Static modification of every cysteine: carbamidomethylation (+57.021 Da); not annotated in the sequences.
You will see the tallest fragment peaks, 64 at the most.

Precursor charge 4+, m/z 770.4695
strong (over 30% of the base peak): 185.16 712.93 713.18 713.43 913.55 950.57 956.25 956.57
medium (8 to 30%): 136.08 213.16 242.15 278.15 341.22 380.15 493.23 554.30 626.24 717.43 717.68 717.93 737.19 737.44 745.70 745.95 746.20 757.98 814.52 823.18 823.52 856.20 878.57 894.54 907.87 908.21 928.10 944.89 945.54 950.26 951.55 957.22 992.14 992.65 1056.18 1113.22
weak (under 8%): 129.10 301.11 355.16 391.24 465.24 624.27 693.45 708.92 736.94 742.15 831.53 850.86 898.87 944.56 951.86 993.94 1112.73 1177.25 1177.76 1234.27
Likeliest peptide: VLQGDVNEIQKVKLEILTVKFKKRPR
Confidence in the match: very high, 99%
Could also be: none found
Chemical formula: C140H244N40O37
Error: +1.6 ppm
Intensity explained: 51%
From protein: Beta-1,3-galactosyl-O-glycosyl-glycoprotein beta-1,6-N-acetylglucosaminyltransferase (GCNT1, Q02742)
Protein positions: 62-87
Protein's organism: Homo sapiens
Neutral mass: 3077.849 Da
Assignments: 185.16 a2+ | 213.16 b2+ | 301.11 QGD internal | 341.22 b3+ | 693.45 y11++ | 717.43 y24++++ | 717.68 y24++++ iso1 | 717.93 y24++++ iso2 | 742.15 y18+++ | 745.70 y25++++ | 745.95 y25++++ iso1 | 746.20 y25++++ iso2 | 757.98 y12++ | 814.52 y13++ | 823.18 y20+++ | 823.52 y20+++ iso1 | 831.53 y6+ | 856.20 y21+++ | 878.57 y14++ | 894.54 y22+++ | 913.55 y23+++ | 928.10 y15++ | 956.25 y24+++ | 956.57 y24+++ iso1 | 993.94 y25+++ | 1056.18 y17++ | 1112.73 y18++ | 1177.25 y19++ | 1177.76 y19++ iso1 | 1234.27 y20++

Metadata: The biological material was derived from Homo sapiens. Cleaved with trypsin. Frag. method: HCD.